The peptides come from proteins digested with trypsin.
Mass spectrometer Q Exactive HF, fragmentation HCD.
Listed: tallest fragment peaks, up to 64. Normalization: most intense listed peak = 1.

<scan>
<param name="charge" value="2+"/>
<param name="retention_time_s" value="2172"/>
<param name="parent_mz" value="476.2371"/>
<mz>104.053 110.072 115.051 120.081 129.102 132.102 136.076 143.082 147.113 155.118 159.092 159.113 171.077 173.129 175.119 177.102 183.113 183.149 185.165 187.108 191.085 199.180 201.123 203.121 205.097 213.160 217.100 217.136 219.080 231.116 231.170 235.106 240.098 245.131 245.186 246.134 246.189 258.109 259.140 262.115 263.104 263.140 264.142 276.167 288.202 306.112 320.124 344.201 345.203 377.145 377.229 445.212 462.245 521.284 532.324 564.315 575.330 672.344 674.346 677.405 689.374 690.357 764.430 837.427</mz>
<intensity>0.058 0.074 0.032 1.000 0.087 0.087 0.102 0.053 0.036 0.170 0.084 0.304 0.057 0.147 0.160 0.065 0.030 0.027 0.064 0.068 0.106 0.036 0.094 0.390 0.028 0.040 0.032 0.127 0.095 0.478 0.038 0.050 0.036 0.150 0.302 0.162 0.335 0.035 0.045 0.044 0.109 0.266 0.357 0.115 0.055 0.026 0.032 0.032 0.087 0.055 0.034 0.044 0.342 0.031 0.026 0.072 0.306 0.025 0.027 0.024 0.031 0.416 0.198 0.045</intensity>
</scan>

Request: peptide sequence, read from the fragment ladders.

With m/z 476.2371 and charge 2+, the precursor has a neutral mass of 950.460 Da.

y series, reading in from the C-terminus, initial value water plus a proton (19.018):
y1 175.119: +156.101 = R
y2 276.167: +101.048 = T
y3 462.245: +186.078 = W
y4 575.330: +113.085 = L/I
y5 690.357: +115.027 = D
y6 837.427: +147.070 = F
Mass difference, last y ion to MH+: 114.04 = a mass that would fit N, or G + G

b series, N-terminal end first, starting from the mass of a proton (1.007):
b ion 115.051: +114.044 = a mass that would fit N, or G + G
b ion 262.115: +147.064 = F
b ion 377.145: +115.030 = D

So far the sequence reads <114.044>FDLWTR, with masses in place of the unread parts. L = Leu or Ile.

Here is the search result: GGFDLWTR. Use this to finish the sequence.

The gap of 114.044 is GG, calculated 114.043.
Its calculated mass is 950.461 Da, and the precursor gives 950.460.

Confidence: high
Interpreted peaks: 115.051 = b2 | 120.081 = F immonium | 159.092 = W immonium | 175.119 = y1 | 259.140 = y2-NH3 | 262.115 = b3 | 276.167 = y2 | 320.124 = internal-GFD | 377.145 = b4 | 462.245 = y3 | 575.330 = y4 | 672.344 = y5-H2O | 690.357 = y5 | 837.427 = y6